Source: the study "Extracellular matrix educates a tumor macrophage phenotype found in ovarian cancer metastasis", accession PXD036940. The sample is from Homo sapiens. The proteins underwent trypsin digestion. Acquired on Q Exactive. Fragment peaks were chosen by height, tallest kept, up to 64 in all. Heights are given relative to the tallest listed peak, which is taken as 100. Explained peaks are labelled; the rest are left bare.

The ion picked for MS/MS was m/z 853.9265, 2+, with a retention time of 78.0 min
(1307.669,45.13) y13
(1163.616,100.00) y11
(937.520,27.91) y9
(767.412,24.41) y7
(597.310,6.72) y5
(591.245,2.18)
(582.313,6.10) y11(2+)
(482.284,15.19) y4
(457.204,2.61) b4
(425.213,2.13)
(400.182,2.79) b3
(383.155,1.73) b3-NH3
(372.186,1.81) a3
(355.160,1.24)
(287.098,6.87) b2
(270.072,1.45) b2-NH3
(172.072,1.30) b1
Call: (carb)-QDLGSPEGIAVDHLGR (80%)
Observed mass: 1705.838 Da